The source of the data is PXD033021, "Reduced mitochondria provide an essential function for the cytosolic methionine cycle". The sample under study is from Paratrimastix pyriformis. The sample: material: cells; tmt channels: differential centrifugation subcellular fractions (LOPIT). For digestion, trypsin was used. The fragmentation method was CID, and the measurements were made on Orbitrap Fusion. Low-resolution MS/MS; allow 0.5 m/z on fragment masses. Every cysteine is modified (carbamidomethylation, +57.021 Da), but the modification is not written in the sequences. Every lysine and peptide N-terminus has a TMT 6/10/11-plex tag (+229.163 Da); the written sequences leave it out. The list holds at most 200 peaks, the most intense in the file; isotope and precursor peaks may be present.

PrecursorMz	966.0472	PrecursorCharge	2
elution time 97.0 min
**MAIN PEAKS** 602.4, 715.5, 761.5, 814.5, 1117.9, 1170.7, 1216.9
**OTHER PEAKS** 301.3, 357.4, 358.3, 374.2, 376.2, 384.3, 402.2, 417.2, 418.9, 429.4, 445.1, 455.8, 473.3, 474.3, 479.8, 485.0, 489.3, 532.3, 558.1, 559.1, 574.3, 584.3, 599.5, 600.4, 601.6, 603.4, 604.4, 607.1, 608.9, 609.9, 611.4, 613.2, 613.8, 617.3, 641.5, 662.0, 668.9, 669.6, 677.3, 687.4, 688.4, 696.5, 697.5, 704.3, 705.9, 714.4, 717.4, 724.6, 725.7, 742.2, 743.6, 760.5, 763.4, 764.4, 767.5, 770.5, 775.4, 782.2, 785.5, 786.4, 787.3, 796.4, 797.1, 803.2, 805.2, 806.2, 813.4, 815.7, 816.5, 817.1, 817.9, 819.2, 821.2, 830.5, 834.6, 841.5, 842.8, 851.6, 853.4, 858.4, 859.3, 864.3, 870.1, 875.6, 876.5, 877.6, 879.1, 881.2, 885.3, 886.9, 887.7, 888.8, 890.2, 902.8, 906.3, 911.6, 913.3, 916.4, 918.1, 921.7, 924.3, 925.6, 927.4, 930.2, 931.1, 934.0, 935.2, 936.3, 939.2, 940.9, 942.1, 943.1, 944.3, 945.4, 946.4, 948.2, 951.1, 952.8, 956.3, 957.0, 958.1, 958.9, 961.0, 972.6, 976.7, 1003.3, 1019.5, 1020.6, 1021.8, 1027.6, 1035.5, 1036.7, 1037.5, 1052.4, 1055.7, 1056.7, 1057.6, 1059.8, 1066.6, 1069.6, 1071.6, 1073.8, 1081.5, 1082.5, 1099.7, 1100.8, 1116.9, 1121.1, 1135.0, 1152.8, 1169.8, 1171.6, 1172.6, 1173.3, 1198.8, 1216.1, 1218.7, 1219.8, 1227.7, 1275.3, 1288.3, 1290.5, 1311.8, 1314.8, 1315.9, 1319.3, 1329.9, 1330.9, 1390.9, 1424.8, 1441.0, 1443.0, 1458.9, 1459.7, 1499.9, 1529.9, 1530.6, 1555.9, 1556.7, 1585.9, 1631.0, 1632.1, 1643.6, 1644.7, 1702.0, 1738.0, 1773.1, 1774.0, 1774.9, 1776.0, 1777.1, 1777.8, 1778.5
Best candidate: ATAEIVPGSN(+0.98)GSQLK (prob. 99%)
Mods: deamidation on N10; Elemental formula: C78[13C]8H145N19[15N]2O28; Theoretical neutral mass: 1930.0777 Da; Precursor error: +1.1 ppm; Cleavages seen: 10 of 14; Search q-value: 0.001; Organism: Paratrimastix pyriformis
Peak labels:
  376.2 y1
  402.2 b2
  473.3 b3
  474.3 b3 13C
  489.3 y2
  574.3 a4
  602.4 b4
  603.4 b4 13C
  715.5 b5
  761.5 y5
  786.4 a6
  814.5 b6
  815.7 b6 13C
  876.5 y6
  877.6 y6 13C
  957.0 p-H2O++
  1020.6 y8
  1021.8 y8 13C
  1055.7 b9
  1056.7 b9 13C
  1099.7 y9-H2O
  1117.9 y9
  1170.7 b10
  1171.6 b10 13C
  1216.9 y10
  1329.9 y11
  1330.9 y11 13C
  1458.9 y12
  1459.7 y12 13C
  1529.9 y13
  1555.9 b14
  1556.7 b14 13C